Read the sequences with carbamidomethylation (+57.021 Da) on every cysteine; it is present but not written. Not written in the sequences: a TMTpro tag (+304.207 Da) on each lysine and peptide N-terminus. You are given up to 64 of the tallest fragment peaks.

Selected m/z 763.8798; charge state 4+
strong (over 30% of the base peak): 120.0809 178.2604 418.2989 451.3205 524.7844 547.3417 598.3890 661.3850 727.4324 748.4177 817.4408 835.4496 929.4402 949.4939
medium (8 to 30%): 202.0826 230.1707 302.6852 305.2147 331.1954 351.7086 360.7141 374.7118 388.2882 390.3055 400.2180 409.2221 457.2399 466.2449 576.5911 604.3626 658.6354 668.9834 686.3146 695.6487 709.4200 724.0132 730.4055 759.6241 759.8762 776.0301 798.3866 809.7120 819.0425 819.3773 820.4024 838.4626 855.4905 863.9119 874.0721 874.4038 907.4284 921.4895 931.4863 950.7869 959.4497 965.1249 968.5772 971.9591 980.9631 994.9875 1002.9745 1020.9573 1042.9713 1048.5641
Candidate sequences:
- IEGGSSNVFSMFEQTQIQEFK with a calcium ion in place of two protons (+37.947 Da); the site is not settled (prob. 0.90)
Assignments: y1+ 451.3205 | y2+ 598.3890 | y3+ 727.4324 | y4+ 855.4905 | y5+ 968.5772 | y10++ 820.4024 | y12++ 929.4402 | y13++ 1002.9745 | b1+ 418.2989 | b2+ 547.3417 | b3+ 604.3626 | b4+ 661.3850 | b5+ 748.4177 | b6+ 835.4496 | b7+ 949.4939 | b8+ 1048.5641 | y3-H2O+ 709.4200 | y4-NH3+ 838.4626 | b5-H2O+ 730.4055 | b6-H2O+ 817.4408 | b7-H2O+ 931.4863 | a1+ 390.3055 | p-NH3++++ 759.6241 | internal SN 202.0826 | imm. F 120.0809 | whole tag 305.2147 | p-NH3++++ iso1 759.8762

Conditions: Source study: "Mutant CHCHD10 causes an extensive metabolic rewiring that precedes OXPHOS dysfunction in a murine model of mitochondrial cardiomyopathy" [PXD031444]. The analysed material came from Mus musculus. Conditions of this sample: material: heart. Enzymatic digestion was performed using trypsin. Instrument = Orbitrap Fusion Lumos; fragmentation = HCD.